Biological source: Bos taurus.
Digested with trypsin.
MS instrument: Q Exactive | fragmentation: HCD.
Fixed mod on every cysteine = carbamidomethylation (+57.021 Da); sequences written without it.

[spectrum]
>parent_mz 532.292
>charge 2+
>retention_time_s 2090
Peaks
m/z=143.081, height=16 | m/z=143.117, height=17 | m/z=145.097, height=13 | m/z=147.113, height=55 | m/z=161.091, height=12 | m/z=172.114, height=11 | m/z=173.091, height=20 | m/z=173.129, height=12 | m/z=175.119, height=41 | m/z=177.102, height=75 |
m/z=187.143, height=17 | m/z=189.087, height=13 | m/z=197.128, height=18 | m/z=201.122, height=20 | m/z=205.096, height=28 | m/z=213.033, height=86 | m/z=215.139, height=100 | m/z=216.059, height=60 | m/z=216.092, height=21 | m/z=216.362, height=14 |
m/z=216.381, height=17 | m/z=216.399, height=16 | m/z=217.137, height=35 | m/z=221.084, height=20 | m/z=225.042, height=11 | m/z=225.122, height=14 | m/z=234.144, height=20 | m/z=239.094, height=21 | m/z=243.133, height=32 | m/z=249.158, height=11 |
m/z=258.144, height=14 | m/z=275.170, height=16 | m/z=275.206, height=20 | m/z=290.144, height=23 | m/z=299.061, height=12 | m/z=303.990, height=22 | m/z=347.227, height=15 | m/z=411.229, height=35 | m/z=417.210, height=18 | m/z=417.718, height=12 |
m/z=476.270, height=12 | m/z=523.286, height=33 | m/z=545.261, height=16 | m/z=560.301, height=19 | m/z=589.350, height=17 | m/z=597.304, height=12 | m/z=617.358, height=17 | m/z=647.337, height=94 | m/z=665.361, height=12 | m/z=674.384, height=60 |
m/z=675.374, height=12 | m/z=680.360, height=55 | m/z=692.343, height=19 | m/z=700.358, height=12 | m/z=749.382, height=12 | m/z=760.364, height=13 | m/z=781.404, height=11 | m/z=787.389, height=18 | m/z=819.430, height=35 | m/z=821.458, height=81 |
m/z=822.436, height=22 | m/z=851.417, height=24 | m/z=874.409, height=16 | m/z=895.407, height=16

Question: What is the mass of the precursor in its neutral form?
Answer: 1062.569 Da = 2 × (m/z − 1.00728).

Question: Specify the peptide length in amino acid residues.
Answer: It contains 10 residues.

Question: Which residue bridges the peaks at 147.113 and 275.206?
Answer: The interval measures 128.093 and matches lysine (K), residue mass 128.095.

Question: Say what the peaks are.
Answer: 147.113 y(1); 215.139 a(2); 225.122 b(2)-H2O; 243.133 b(2); 275.206 y(2); 411.229 y(8)^2; 523.286 parent-H2O^2; 617.358 y(6); 674.384 y(7); 821.458 y(8)

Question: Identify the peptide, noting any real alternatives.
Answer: EIFGGVADKK [high]

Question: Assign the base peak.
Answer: The peak at m/z 215.139 is assigned to a(2), which represents the first 2 residues (EI), charge 1+, minus CO.

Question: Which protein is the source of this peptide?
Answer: Myoferlin (MYOF, F1N3I4), residues 382 to 391.

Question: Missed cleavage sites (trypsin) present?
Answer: Cleavage was missed after K9, for a total of 1.

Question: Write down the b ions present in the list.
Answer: b2.